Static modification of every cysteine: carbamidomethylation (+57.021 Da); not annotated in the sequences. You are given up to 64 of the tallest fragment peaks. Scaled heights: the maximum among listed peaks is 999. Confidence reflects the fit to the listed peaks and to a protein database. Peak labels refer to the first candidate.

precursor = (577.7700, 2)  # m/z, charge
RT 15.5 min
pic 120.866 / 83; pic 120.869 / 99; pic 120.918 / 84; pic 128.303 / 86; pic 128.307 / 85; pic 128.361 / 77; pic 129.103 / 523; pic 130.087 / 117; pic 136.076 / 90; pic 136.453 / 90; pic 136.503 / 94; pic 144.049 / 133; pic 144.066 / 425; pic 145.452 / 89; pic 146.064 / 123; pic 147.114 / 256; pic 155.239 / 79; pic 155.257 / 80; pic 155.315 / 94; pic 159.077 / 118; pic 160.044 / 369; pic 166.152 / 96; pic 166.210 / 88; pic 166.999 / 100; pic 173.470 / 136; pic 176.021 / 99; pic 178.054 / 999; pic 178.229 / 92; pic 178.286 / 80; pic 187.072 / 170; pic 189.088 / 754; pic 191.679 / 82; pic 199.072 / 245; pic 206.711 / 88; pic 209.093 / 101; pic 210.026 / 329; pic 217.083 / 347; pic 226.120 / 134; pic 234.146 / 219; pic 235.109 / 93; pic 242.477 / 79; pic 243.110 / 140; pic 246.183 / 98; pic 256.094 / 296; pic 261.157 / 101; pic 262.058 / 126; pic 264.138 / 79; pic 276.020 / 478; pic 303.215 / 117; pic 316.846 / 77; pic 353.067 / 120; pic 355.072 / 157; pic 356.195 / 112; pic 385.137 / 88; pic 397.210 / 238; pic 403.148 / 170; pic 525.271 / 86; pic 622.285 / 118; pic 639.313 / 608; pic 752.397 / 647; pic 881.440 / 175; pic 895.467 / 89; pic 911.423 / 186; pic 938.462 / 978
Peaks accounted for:
m/z 147.114: y1
m/z 234.146: y2
m/z 397.210: y3
m/z 525.271: y4
m/z 639.313: y5
m/z 752.397: y6
m/z 881.440: y7
m/z 938.462: y8
m/z 217.083: b2
m/z 403.148: b4
m/z 129.103: y1-H2O
m/z 130.087: y1-NH3
m/z 622.285: y5-NH3
m/z 199.072: b2-H2O
m/z 256.094: b3-H2O
m/z 385.137: b4-H2O
m/z 189.088: a2
m/z 159.077: internal TG
m/z 187.072: internal GE
m/z 243.110: internal NQ
m/z 356.195: internal INQ
m/z 136.076: imm. Y
Suggested sequence: DTGEINQYSK
Confidence in the match: almost certain, 99%
Mods: none | Elemental formula: C48H75N13O20 | Monoisotopic mass: 1153.5251 Da | Error: +0.3 ppm | Explained intensity: 51% | Bonds covered: 8 of 9 | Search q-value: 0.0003 | Measured neutral mass: 1153.525 Da | Stretches of unproven order: D1-T2

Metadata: The sample under study is from Candidatus Kuenenia stuttgartensis. Peptides were produced with trypsin as the protease. Note that the data were acquired on Orbitrap Fusion with HCD fragmentation.